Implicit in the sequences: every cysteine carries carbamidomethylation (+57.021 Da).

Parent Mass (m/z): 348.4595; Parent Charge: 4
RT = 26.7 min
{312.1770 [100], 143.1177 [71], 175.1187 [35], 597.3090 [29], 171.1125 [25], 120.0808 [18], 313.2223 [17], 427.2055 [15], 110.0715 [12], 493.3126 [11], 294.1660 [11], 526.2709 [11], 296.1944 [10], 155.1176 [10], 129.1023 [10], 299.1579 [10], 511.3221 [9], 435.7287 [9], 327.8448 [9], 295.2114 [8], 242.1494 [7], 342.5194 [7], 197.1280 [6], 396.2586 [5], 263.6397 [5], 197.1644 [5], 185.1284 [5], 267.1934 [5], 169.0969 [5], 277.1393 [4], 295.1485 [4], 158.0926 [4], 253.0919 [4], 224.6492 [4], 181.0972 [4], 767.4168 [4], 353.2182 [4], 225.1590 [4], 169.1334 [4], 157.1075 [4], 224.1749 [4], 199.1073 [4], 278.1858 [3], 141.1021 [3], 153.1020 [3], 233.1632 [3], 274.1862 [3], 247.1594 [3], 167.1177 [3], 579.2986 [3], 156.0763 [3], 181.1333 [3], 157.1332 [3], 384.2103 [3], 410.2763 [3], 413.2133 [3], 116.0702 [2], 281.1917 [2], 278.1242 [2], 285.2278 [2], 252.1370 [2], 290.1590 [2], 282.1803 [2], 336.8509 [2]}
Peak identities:
- H immonium, 110.0715
- int. AP-CO, 141.1021
- int. IG-CO, 143.1177
- y1-H2O, 157.1075
- int. LA-CO, 157.1332
- y1-NH3, 158.0926
- int. AP, 169.0969
- int. IG, 171.1125
- y1, 175.1187
- int. PT-H2O, 181.0972
- int. LA, 185.1284
- b4-NH3(2+), 197.1280
- int. PT, 199.1073
- b2-H2O, 224.1749
- b2-NH3, 225.1590
- int. GIA, 242.1494
- b5-H2O(2+), 247.1594
- int. DH, 253.0919
- y4(2+), 263.6397
- int. LAP, 282.1803
- a3, 285.2278
- y2-H2O, 294.1660
- y2-NH3, 295.1485
- b3-H2O, 295.2114
- b3-NH3, 296.1944
- y5(2+), 299.1579
- y2, 312.1770
- b3, 313.2223
- y7(2+), 384.2103
- b4, 410.2763
- y3, 427.2055
- b5-H2O, 493.3126
- b5, 511.3221
- y4, 526.2709
- y5-H2O, 579.2986
- y5, 597.3090
- y7, 767.4168
Possible peptides: {"KLAPTIGIAVDHR": "very high, 99%"}
Modified residues: none | Backbone bonds with an ion: 9 of 12 | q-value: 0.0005 | Order taken from the database: K1-A3, G7-I8

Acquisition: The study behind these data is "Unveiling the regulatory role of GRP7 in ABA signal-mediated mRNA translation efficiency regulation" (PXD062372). Taxon: Arabidopsis thaliana. Conditions of this sample: material: seedlings, 3 days old; strain: Col-0; genotype: pACTIN2::FLAG-eL18y transgenic; extract: anti-FLAG immunoprecipitate; method: in-gel digest, nanoLC-MS/MS Q Exactive. Cleavage enzyme: trypsin. Fragmentation by HCD.